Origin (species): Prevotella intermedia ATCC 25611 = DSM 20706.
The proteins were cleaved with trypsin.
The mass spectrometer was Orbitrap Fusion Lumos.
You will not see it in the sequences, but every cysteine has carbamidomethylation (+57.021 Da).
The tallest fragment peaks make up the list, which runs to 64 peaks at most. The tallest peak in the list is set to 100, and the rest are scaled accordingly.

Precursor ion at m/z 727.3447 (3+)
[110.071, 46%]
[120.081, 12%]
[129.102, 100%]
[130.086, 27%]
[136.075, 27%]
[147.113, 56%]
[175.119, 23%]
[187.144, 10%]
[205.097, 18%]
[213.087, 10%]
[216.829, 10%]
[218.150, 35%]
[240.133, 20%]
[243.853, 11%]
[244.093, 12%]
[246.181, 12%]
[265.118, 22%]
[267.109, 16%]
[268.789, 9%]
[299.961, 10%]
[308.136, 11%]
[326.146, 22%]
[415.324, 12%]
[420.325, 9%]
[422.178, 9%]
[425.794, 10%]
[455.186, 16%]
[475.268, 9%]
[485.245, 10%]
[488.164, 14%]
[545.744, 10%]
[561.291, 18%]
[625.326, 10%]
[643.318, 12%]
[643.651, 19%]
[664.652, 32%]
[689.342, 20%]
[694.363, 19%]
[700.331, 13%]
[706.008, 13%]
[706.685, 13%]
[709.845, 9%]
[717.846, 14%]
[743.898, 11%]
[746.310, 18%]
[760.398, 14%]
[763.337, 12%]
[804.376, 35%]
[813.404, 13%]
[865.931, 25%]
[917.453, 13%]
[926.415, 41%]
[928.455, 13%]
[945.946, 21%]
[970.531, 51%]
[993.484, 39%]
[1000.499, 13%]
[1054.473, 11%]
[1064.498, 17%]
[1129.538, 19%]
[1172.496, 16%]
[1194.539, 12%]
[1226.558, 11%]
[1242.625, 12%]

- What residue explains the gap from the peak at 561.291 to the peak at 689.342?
  Difference 128.051, in line with glutamine (Q) (residue mass 128.059).

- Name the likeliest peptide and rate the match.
  TSHEYQKIEM(ox)IDQDEVAK
Certainty: high

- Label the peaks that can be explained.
  imm. H at 110.071; y(1)-H2O at 129.102; y(1)-NH3 at 130.086; imm. Y at 136.075; y(1) at 147.113; y(2) at 218.150; b(3)-H2O at 308.136; b(3) at 326.146; b(4) at 455.186; b(8)-H2O^2 at 485.245; int(DQDE) at 488.164; y(5) at 561.291; y(16)^3 at 664.652; y(6) at 689.342; prec-CH4SO^3 at 706.008; b(6) at 746.310; y(7) at 804.376; y(8) at 917.453; y(9)-CH4SO at 1000.499; y(9) at 1064.498; y(10)-CH4SO at 1129.538; y(11)-CH4SO at 1242.625